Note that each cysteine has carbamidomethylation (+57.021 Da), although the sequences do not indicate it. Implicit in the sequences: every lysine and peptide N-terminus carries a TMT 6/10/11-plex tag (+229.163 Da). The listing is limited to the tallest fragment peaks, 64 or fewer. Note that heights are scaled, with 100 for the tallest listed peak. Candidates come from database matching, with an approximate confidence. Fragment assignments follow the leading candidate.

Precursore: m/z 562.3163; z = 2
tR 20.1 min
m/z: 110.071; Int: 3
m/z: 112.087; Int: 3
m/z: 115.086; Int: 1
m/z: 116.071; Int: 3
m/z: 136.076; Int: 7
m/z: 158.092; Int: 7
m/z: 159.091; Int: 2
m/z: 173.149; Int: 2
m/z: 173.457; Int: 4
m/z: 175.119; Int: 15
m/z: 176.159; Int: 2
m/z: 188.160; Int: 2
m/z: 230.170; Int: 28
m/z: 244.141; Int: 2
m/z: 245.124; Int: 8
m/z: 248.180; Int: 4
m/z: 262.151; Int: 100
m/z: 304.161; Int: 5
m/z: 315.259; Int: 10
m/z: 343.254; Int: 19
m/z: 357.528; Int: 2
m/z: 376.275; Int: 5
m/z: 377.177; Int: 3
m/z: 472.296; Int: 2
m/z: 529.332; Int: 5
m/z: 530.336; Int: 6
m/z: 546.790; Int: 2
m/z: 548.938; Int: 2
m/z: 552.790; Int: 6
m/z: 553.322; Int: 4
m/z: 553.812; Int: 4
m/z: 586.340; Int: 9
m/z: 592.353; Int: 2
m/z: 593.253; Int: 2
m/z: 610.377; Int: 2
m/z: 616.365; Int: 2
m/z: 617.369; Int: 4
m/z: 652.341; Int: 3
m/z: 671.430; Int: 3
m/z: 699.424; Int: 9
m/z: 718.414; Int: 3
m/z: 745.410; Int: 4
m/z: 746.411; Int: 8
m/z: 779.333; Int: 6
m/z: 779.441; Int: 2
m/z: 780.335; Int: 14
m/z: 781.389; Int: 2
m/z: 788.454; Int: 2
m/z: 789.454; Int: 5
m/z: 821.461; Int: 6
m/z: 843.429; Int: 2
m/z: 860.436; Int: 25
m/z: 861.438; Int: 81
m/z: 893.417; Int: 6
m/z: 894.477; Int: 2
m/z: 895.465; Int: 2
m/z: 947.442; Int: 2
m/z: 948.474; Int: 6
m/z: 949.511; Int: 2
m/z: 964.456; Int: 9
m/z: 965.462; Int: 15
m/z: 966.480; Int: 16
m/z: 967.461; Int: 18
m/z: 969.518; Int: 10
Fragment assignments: 175.119: y1, 262.151: y2, 652.341: y5, 781.389: y6, 343.254: b1, 472.296: b2, 586.340: b3, 699.424: b4, 949.511: b6, 158.092: y1-NH3, 244.141: y2-H2O, 245.124: y2-NH3, 315.259: a1, 671.430: a4, 112.087: imm. R-NH3, 136.076: imm. Y, 230.170: intact tag
Top hit: IENIYSR
Est. probability: 0.90
PTMs: only the fixed ones; Formula: C47[13C]4H83N12[15N]O15; Calculated monoisotopic mass: 1122.6236 Da; Share of listed intensity explained: 42%; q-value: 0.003; Source protein: Interferon alpha/beta receptor 1 (IFNAR1, P17181); Position in protein: 180-186; Taxon: Homo sapiens
Another precursor seems to contribute: IWSEDSR (2+, m/z 561.29): 377.177: y3, 529.332: b2, 593.253: y5, 616.365: b3, 745.410: b4, 779.333: y6, 860.436: b5

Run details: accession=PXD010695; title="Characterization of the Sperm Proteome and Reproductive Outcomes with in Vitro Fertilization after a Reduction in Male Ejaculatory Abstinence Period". Taxon: Homo sapiens. Recorded for this sample: material: sperm from semen; clinical group: normal. The digestion used trypsin. The fragmentation method was HCD, and the measurements were made on Orbitrap Fusion.